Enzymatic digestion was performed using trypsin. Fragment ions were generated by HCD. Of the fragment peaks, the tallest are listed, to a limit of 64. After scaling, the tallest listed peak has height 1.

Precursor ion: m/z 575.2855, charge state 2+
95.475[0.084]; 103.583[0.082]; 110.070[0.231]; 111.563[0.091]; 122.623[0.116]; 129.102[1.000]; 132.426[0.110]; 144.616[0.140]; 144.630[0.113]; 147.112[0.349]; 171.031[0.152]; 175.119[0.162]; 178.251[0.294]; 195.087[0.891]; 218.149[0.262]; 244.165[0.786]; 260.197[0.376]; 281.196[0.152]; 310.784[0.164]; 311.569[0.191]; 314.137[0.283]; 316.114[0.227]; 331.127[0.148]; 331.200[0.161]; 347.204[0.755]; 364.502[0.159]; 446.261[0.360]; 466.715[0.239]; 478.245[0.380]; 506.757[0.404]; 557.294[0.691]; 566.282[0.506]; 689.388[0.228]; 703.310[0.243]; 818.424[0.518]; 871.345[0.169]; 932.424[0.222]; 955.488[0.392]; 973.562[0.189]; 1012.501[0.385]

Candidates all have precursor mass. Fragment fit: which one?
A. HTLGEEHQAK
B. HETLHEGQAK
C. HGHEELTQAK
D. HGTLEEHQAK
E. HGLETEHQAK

C: HGHEELTQAK. The b and y ions that match come to 6 for A, 6 for B, 12 for C, 9 for D and 9 for E.

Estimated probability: 0.99
Interpreted peaks:
110.07  H immonium
129.10  y1-H2O
147.11  y1
195.09  b2
218.15  y2
314.14  b3-H2O
466.72  b8 2+
478.25  y8 2+
506.76  y9 2+
566.28  prec-H2O 2+
689.39  y6
703.31  b6
818.42  y7
932.42  b8
955.49  y8
1012.50  y9